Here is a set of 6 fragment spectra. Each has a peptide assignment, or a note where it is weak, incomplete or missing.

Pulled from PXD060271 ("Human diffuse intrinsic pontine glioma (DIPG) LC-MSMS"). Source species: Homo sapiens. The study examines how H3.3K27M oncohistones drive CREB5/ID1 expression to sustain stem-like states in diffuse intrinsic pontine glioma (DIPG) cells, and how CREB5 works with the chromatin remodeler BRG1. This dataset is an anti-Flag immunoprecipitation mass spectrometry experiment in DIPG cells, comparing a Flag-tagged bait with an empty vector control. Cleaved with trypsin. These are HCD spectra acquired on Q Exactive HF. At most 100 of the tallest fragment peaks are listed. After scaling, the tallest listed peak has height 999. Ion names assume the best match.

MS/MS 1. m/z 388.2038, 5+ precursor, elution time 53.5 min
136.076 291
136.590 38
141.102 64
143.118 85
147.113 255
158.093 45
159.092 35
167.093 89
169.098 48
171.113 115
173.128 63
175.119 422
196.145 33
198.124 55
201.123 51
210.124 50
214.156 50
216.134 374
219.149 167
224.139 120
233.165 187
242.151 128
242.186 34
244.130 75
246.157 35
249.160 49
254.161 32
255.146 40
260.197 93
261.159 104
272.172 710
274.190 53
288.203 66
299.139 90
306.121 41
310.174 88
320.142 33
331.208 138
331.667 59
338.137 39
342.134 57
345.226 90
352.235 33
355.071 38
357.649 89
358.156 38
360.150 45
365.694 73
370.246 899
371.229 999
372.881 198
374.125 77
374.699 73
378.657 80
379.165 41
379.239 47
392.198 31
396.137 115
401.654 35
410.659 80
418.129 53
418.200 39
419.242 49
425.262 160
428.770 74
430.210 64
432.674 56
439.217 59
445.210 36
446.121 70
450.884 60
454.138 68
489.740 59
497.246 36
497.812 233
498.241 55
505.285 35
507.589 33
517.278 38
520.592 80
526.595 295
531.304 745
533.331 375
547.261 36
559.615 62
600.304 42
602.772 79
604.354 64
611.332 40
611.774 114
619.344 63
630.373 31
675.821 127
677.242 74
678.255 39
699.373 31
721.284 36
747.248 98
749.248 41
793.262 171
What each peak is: {"y1 +R": 175.119, "y2 +L": 288.203, "y3 +H": 425.262, "y4 +H[Carbamidomethyl]": 619.344, "y4^2": 310.174, "y5^2 +E": 374.699, "y6^2 +E": 439.217, "y7^2 +T": 489.740, "y8^2 +D": 547.261, "y9^2 +E": 611.774, "y10^2 +K": 675.821, "y10^3": 450.884, "y12^3 +GI": 507.589, "y13^3 +G": 526.595, "y14^3 +V": 559.615, "b2 +IF": 261.159, "y1-NH3": 158.093, "y5-H2O^2": 365.694, "y6-H2O^2": 430.210, "y9-H2O^2": 602.772, "a2": 233.165}
Likeliest peptide: IFVGGIKEDTEEH[Carbamidomethyl]HLR [0.45]; alternatively LFVGGIKEDTEEH[Carbamidomethyl]HLR [0.45]
Neutral mass: 1935.983 Da

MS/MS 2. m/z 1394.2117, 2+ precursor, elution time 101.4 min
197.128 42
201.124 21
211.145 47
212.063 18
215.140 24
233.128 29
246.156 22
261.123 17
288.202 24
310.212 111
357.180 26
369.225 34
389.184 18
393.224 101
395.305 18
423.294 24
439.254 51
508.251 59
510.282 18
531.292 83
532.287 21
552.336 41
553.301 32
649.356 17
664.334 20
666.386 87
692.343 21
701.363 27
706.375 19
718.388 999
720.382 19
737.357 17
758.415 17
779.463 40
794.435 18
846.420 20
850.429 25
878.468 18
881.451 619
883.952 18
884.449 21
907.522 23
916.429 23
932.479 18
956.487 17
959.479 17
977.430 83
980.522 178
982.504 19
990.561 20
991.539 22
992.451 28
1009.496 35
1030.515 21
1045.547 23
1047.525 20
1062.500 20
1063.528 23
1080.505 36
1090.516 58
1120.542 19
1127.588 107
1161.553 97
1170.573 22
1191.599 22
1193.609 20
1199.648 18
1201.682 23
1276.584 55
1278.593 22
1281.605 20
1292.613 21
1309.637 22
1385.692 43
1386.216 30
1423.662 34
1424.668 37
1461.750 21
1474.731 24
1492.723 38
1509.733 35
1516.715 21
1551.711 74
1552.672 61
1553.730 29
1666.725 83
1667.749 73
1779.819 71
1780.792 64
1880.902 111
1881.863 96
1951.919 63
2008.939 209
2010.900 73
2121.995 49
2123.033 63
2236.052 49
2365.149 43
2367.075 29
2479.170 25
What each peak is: {"y2 +IR": 288.202, "y4 +NE": 531.292, "y8": 977.430, "y9 +I": 1090.516, "y10 +A": 1161.553, "y11 +D": 1276.584, "y12 +F": 1423.662, "y13 +Q": 1551.711, "y14 +D": 1666.725, "y15 +L": 1779.819, "y16 +T": 1880.902, "y17 +A": 1951.919, "y18 +G": 2008.939, "y19 +L": 2121.995, "y20 +N": 2236.052, "b2 +IP": 211.145, "b3 +V": 310.212, "b4 +I": 423.294, "b5 +E": 552.336, "b6 +N": 666.386, "b7 +L": 779.463, "b9 +GA": 907.522, "b6-NH3": 649.356, "b10-H2O": 990.561, "b10-NH3": 991.539, "a4": 395.305, "precursor-NH3^2": 1385.692, "IEN internal": 357.180, "PVIE internal": 439.254, "PVIEN internal": 553.301, "y12 iso1": 1424.668}
Likeliest peptide: IPVIENLGATLDQFDAID[Dehydrated]FSDNEIR [0.35]; alternatively IPVIENLGATLDQFDAIDFSD[Dehydrated]NEIR [0.35]; alternatively IPVIENLGATLDQFDAIDFS[Dehydrated]DNEIR [0.15]
Species: Homo sapiens; Neutral mass: 2786.409 Da

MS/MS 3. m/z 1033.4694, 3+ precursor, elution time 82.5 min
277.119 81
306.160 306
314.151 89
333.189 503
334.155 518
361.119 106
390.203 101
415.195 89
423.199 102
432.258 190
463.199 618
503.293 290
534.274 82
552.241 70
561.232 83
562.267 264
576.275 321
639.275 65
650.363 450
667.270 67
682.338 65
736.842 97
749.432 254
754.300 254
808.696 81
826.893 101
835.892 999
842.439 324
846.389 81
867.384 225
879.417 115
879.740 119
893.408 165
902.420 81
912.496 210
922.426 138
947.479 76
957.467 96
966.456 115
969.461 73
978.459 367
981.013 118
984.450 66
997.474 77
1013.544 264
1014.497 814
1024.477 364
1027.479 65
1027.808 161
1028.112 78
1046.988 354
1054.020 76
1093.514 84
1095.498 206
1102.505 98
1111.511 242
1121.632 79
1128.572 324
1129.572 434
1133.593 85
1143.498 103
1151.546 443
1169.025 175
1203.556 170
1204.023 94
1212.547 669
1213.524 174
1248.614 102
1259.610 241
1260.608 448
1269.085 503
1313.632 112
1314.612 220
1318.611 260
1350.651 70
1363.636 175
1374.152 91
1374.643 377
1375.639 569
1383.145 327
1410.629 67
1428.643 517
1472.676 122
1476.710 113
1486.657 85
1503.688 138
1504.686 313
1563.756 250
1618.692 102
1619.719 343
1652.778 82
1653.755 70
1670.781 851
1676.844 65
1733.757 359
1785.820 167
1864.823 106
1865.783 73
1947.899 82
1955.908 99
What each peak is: {"y7": 842.439, "y8 +D": 957.467, "y9 +G": 1014.497, "y10 +H": 1151.546, "y10^2": 576.275, "y11 +Y": 1314.612, "y13 +GT": 1472.676, "y13^2": 736.842, "y15 +PT": 1670.781, "y15^2": 835.892, "y16 +D": 1785.820, "y16^2": 893.408, "y18 +GI": 1955.908, "y18^2": 978.459, "y19^2 +H": 1046.988, "y20^2 +E": 1111.511, "y21^2 +D": 1169.025, "y22^2 +S": 1212.547, "y23^2 +I": 1269.085, "y24^2 +V": 1318.611, "y24^3": 879.417, "y25^2 +E": 1383.145, "y25^3": 922.426, "y26^3 +W": 984.450, "b2 +FW": 334.155, "b3 +E": 463.199, "b4 +V": 562.267, "b9": 1143.498, "b11 +GI": 1313.632, "b12 +D": 1428.643, "b17": 1947.899, "y9-NH3": 997.474, "y15-H2O": 1652.778, "y15-NH3": 1653.755, "y15-H2O^2": 826.893, "y18-H2O^2": 969.461, "y20-H2O^2": 1102.505, "y22-NH3^2": 1204.023, "y25-H2O^2": 1374.152, "y25-NH3^2": 1374.643, "b12-H2O": 1410.629, "a2": 306.160, "a4": 534.274, "precursor-H2O^3": 1027.479, "precursor-NH3^3": 1027.808, "HGID internal": 423.199}
Likeliest peptide: FWEVISDEHGIDPTGTYHGDSD[Dehydrated]LQLER [0.45]; alternatively FWEVISDEHGIDPTGTYHGDSDLQLE[Dehydrated]R [0.20]; alternatively FWEVISDEHGIDPTGTYHGDS[Dehydrated]DLQLER [0.20]; alternatively another sequence or form [0.15]
Neutral mass: 3097.386 Da

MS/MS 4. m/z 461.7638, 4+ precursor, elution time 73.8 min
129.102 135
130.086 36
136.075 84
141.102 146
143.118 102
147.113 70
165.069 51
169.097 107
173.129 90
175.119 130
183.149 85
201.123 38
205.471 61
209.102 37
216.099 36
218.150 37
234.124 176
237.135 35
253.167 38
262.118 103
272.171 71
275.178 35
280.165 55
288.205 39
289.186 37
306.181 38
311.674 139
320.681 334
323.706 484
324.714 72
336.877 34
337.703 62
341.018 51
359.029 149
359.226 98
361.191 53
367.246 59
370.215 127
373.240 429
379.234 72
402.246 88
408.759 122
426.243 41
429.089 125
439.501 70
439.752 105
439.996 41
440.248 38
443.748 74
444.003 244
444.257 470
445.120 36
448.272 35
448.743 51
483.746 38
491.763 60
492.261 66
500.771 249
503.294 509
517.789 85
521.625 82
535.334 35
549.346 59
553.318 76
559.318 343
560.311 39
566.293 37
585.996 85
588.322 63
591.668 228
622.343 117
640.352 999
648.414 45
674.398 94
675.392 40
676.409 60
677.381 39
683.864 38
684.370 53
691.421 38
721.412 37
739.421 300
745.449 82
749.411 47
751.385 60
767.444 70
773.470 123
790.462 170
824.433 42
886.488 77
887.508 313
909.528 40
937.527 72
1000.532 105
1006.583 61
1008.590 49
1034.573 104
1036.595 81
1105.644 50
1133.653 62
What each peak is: {"y1 +R": 175.119, "y2 +L": 288.205, "y3 +N": 402.246, "y4 +T": 503.294, "y5 +H": 640.352, "y5^2": 320.681, "y6 +V": 739.421, "y6^2": 370.215, "y7 +F": 886.488, "y7^2": 443.748, "y8 +N": 1000.532, "y8^2": 500.771, "y13^3": 521.625, "y14^3 +I": 559.318, "y15^3 +P": 591.668, "y15^4": 444.003, "b2 +AP": 169.097, "b5 +IRP": 535.334, "b10^2": 553.318, "y5-H2O": 622.343, "y5-H2O^2": 311.674, "y6-H2O": 721.412, "y8-H2O^2": 491.763, "y8-NH3^2": 492.261, "a2": 141.102, "TN internal": 216.099, "NF-CO internal": 234.124, "VH internal": 237.135, "NF internal": 262.118, "PIR internal": 367.246, "PIRPD[Dehydrated]I internal": 674.398, "y15^4 iso1": 444.257}
Likeliest peptide: APIRPD[Dehydrated]IVNFVHTNLR [0.85]; alternatively another sequence or form [0.15]
Precursor mass error: +2.4 ppm; Matched intensity: 51%; Cleavages seen: 12 of 15; Species: Homo sapiens; Neutral mass: 1843.026 Da

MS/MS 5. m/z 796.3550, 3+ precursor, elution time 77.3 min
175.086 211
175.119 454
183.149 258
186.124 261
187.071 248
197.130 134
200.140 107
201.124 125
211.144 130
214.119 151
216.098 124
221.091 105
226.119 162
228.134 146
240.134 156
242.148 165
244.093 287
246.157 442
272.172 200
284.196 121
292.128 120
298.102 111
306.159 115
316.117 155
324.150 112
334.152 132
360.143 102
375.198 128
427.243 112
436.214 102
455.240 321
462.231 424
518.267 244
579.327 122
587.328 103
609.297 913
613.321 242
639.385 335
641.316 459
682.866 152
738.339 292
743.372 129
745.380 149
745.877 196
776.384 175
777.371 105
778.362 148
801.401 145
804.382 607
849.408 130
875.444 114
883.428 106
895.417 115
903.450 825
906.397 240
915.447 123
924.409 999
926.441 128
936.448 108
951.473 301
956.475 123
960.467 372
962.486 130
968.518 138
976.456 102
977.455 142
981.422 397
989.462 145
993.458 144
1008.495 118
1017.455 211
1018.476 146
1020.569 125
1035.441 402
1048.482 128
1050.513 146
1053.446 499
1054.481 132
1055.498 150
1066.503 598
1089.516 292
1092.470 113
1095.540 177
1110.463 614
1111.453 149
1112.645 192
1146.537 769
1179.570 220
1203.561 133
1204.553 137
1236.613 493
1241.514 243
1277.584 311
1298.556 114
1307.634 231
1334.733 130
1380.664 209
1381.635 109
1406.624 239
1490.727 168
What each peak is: {"y1 +R": 175.119, "y2 +A": 246.157, "y3 +E": 375.198, "y4 +S": 462.231, "y5 +F": 609.297, "y6 +E": 738.339, "y8 +EG": 924.409, "y9 +E[Carbamidomethyl]": 1110.463, "y10 +M": 1241.514, "y17^2": 1035.441, "b4": 455.240, "b5 +W": 641.316, "b6 +Y": 804.382, "b7 +V": 903.450, "b8 +G": 960.467, "b9 +E": 1089.516, "b10 +G": 1146.537, "b11 +M": 1277.584, "y8-H2O": 906.397, "y9-H2O": 1092.470, "a4": 427.243, "a5": 613.321, "a6": 776.384, "GE internal": 187.071, "GEG internal": 244.093}
Likeliest peptide: AFVHWYVGEGME[Carbamidomethyl]EGEFSEAR [0.50]; alternatively AFVHWYVGEGMEE[Carbamidomethyl]GEFSEAR [0.15]; alternatively AFVHWYVGE[Carbamidomethyl]GMEEGEFSEAR [0.05]; alternatively another sequence or form [0.30]
Neutral mass: 2386.043 Da

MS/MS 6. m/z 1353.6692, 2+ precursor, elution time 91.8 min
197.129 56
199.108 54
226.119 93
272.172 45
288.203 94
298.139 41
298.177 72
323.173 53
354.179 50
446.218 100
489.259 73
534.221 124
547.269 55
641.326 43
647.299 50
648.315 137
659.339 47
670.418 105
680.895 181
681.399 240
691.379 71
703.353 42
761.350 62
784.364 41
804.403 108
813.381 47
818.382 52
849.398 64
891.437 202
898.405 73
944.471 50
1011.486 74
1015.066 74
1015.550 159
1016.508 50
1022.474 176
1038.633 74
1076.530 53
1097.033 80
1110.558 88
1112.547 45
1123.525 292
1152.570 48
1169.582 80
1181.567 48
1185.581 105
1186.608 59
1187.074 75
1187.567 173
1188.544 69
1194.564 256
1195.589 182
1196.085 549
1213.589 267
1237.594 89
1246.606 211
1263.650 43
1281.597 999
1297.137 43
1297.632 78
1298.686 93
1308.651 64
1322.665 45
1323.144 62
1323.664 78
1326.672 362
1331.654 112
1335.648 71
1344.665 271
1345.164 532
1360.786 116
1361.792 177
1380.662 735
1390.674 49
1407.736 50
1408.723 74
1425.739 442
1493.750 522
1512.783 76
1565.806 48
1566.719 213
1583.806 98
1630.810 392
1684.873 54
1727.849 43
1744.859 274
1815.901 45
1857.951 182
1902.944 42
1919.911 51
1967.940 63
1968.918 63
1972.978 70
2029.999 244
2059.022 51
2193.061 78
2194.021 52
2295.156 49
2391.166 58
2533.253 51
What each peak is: {"y2 +LR": 288.203, "y9": 1022.474, "y10 +T": 1123.525, "y11 +A": 1194.564, "y12 +S": 1281.597, "y13 +V": 1380.662, "y14 +L": 1493.750, "y15 +H": 1630.810, "y16 +N": 1744.859, "y17 +L": 1857.951, "y18 +D": 1972.978, "y19 +G": 2029.999, "y20 +Y": 2193.061, "y20^2": 1097.033, "y22 +PT": 2391.166, "y22^2": 1196.085, "y23^2 +T": 1246.606, "y24^2 +T": 1297.137, "b8": 849.398, "b10 +LN": 1076.530, "b11 +H": 1213.589, "b12 +L": 1326.672, "b13 +V": 1425.739, "b14 +S": 1512.783, "b15 +A": 1583.806, "b16 +T": 1684.873, "y16-NH3": 1727.849, "y22-H2O^2": 1187.074, "y22-NH3^2": 1187.567, "y23-H2O^2": 1237.594, "b2-H2O": 197.129, "b3-H2O": 298.177, "b6-H2O": 659.339, "b9-H2O": 944.471, "b11-H2O": 1195.589, "b12-H2O": 1308.651, "b13-H2O": 1407.736, "b13-NH3": 1408.723, "b15-H2O": 1565.806, "a12": 1298.686, "precursor-H2O^2": 1344.665, "precursor-NH3^2": 1345.164, "TP internal": 199.108, "PTYGD internal": 534.221, "y24^2 iso1": 1297.632}
Likeliest peptide: LTTPTYGDLNHLVSATM[Oxidation]SGVT[Dehydrated]TC[Carbamidomethyl]LR [0.35]; alternatively LTTPTYGDLNHLVSATM[Oxidation]SGVTT[Dehydrated]C[Carbamidomethyl]LR [0.35]; alternatively LTTPTYGDLNHLVSATM[Oxidation]S[Dehydrated]GVTTC[Carbamidomethyl]LR [0.20]
Neutral mass: 2705.324 Da